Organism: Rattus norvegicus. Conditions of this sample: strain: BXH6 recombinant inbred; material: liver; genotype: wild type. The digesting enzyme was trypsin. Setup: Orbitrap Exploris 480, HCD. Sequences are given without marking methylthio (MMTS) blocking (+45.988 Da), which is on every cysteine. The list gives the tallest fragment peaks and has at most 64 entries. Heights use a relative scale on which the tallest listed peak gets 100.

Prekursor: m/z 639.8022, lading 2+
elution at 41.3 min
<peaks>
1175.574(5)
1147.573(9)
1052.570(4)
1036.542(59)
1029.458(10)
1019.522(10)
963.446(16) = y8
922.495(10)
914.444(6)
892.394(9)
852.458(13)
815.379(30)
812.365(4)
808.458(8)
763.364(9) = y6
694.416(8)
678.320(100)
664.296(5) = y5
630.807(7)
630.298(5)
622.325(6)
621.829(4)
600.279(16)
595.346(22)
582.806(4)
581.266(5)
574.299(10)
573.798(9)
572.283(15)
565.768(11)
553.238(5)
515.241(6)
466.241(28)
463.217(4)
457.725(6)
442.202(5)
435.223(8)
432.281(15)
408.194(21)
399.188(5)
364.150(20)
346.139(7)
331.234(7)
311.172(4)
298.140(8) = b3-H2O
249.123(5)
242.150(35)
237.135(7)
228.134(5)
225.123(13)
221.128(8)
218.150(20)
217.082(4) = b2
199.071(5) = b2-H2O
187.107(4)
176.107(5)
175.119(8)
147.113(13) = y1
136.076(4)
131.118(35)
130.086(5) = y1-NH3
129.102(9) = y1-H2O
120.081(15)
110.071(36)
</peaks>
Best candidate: ESVAEVQEMEK, 90%
Calculated mass: 1277.5809 Da | Matched intensity: 9% | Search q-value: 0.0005 | From protein: IQ motif and SEC7 domain-containing protein 1 (Iqsec1, A0A0G2JUG7) | Location: 858-868 | Species: Rattus norvegicus | Stretches of unproven order: E1-S2, A4-E5, Q7-E10